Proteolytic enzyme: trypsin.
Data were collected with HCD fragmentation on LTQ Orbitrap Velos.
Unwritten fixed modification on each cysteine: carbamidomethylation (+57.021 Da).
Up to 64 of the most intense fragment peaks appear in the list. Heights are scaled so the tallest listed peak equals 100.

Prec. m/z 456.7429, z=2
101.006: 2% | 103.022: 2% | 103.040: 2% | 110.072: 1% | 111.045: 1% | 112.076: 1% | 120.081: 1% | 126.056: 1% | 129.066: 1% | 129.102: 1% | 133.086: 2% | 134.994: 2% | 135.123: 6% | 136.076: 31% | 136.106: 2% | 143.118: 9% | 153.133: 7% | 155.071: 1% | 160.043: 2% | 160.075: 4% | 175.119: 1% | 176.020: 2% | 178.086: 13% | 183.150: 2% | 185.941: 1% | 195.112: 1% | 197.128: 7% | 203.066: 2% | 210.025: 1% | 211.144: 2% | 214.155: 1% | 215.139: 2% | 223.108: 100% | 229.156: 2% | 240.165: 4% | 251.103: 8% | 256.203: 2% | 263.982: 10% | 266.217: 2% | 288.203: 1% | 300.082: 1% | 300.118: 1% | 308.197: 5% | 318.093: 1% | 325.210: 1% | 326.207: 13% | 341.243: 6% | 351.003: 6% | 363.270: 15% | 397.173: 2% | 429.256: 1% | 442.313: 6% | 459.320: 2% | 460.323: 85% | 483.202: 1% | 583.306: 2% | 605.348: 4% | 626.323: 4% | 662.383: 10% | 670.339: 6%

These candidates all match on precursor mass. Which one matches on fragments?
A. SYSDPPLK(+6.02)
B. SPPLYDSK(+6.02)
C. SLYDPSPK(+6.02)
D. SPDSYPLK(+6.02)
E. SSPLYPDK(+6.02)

The answer is A. Count of matched b and y ions: 6 for A, 2 for B, 1 for C, 4 for D and 1 for E.

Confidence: 0.98
What each peak is: {"135.12": "y1-H2O", "136.08": "Imm-Y", "136.11": "y1-NH3", "153.13": "y1", "183.15": "int PL-CO", "195.11": "int PP", "203.07": "int SD", "211.14": "int PL", "223.11": "a2", "251.10": "b2", "266.22": "y2", "300.12": "int SDP", "308.20": "int PPL", "363.27": "y3", "397.17": "int SDPP", "442.31": "y4-H2O", "460.32": "y4", "662.38": "y6"}